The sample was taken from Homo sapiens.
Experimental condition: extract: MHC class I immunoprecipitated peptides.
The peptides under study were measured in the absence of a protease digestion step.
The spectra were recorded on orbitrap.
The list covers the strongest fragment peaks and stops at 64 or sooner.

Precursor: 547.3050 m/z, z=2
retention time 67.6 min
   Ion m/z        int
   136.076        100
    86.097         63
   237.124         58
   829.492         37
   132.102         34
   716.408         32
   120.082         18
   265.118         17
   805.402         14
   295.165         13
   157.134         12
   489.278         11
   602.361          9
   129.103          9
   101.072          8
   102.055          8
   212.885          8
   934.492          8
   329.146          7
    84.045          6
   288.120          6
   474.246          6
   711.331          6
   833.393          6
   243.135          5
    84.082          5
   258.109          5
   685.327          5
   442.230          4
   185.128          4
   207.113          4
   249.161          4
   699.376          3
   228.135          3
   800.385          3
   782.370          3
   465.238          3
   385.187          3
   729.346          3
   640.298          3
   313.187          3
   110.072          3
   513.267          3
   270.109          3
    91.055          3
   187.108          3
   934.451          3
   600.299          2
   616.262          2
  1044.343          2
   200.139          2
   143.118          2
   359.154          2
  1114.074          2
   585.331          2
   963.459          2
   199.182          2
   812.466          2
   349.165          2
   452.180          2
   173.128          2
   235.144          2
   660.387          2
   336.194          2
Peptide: TYLNISRNL
Match confidence: 99%
Mods: none
Theoretical neutral mass: 1092.5928 Da
Error: +2.5 ppm
Intensity explained: 61%
Backbone bonds with an ion: 5 of 8
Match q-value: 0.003
Measured neutral mass: 1092.595 Da
Peaks accounted for:
m/z 136.076: immonium Y
m/z 86.097: immonium L/I
m/z 237.124: a(2)+
m/z 829.492: y(7)+
m/z 132.102: y(1)+
m/z 716.408: y(6)+
m/z 265.118: b(2)+
m/z 489.278: y(4)+
m/z 602.361: y(5)+
m/z 699.376: y(6)-NH3+
m/z 228.135: y(2)-H2O+
m/z 585.331: y(5)-NH3+
m/z 812.466: y(7)-NH3+
Probably co-isolated: ALQEASEAYL, 2+, precursor 547.77. Ions: b(2)+ 185.128, y(2)+ 295.165, b(3)+ 313.187, b(4)+ 442.230, b(5)+ 513.267, b(6)+ 600.299, b(7)+ 729.346, b(8)+ 800.385